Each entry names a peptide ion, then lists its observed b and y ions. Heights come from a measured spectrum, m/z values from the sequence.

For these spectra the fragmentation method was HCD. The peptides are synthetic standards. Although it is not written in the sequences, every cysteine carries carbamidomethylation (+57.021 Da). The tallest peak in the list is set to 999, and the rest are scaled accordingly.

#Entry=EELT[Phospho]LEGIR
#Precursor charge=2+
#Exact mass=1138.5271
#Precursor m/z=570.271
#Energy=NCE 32
M/Z;INTENSITY;annotation
175.119;280;y1
259.092;360;b2
288.203;60;y2
345.224;629;y3
372.177;30;b3
474.267;999;y4
587.351;440;y5
768.365;60;y6
881.449;50;y7

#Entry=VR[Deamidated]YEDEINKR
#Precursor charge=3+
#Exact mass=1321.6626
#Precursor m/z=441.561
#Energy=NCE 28
M/Z;INTENSITY;annotation
175.119;70;y1
257.161;50;b2
265.674;30;y4++
303.214;40;y2
330.195;30;y5++
387.709;120;y6++
417.257;160;y3
452.230;180;y7++
530.341;120;y4
533.762;999;y8++
612.304;20;y9++
659.383;120;y5
774.410;370;y6
903.453;190;y7
1066.516;30;y8

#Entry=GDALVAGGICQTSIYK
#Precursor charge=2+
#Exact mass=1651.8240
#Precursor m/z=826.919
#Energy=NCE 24
M/Z;INTENSITY;annotation
147.113;40;y1
244.093;280;b3
310.176;120;y2
357.177;400;b4
423.260;30;y3
456.245;290;b5
510.292;70;y4
527.282;180;b6
584.304;50;b7
599.300;40;y11++
611.340;40;y5
641.325;50;b8
648.834;90;y12++
705.376;40;y13++
739.398;40;y6
754.409;40;b9
899.429;220;y7
914.440;10;b10
1012.513;70;y8
1069.535;210;y9
1126.556;739;y10
1143.546;20;b12
1197.593;999;y11
1296.662;310;y12
1343.662;10;b14

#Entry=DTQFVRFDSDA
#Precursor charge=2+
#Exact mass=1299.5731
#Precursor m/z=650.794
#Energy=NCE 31
M/Z;INTENSITY;annotation
205.082;270;y2
217.082;280;b2
292.114;90;y3
345.140;320;b3
492.209;180;b4
710.310;579;y6
747.378;190;b6
809.379;649;y7
894.447;90;b7
956.447;999;y8
1009.474;280;b8
1084.506;310;y9
1211.533;60;b10

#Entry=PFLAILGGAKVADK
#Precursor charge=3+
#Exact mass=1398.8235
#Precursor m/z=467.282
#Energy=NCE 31
M/Z;INTENSITY;annotation
147.113;260;y1
245.128;849;b2
262.140;100;y2
280.674;40;y5++
333.177;100;y3
344.703;110;y7++
358.213;370;b3
373.214;330;y8++
429.250;709;b4
429.756;579;y9++
432.245;190;y4
486.298;350;y10++
521.816;500;y11++
534.334;10;b11++
542.334;360;b5
560.340;100;y5
569.853;10;b12++
578.358;569;y12++
627.366;10;b13++
631.377;60;y6
651.893;280;y13++
655.418;30;b6
688.399;180;y7
745.420;999;y8
840.498;40;b9
858.504;529;y9
971.588;110;y10
1042.625;110;y11

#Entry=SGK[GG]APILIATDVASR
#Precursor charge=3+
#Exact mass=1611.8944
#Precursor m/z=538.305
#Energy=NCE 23
M/Z;INTENSITY;annotation
175.119;20;y1
262.151;70;y2
324.669;70;y6++
333.188;160;y3
334.690;40;b6++
360.188;80;y7++
387.199;80;b3
391.232;320;b7++
416.730;160;y8++
432.257;200;y4
447.774;500;b8++
458.236;140;b4
473.272;50;y9++
483.293;280;b9++
533.816;80;b10++
547.283;390;y5
555.289;20;b5
578.340;30;y11++
591.330;50;b11++
613.859;20;y12++
640.864;30;b12++
648.331;939;y6
668.373;360;b6
676.383;20;b13++
719.368;909;y7
763.438;10;y14++
781.457;999;b7
832.452;280;y8
894.541;180;b8
945.536;40;y9
965.578;50;b9

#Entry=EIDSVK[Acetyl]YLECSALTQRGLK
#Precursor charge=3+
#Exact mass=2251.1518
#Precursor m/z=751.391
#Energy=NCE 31
M/Z;INTENSITY;annotation
147.113;120;y1
243.134;140;b2
567.308;100;y10++
631.830;120;y11++
688.372;320;y12++
702.426;180;y6
769.903;849;y13++
815.510;100;y7
854.956;999;y14++
886.547;110;y8
904.490;180;y15++
948.006;270;y16++
973.579;150;y9
996.988;50;b17++
1005.520;599;y17++
1133.609;240;y10
1262.652;230;y11
1375.736;210;y12
1538.800;110;y13

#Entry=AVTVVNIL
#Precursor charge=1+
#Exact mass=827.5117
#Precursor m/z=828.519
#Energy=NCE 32
M/Z;INTENSITY;annotation
171.113;197;b2
245.186;106;y2
272.160;818;b3
359.229;30;y3
371.229;999;b4
458.297;45;y4
470.297;318;b5
584.340;182;b6
697.424;257;b7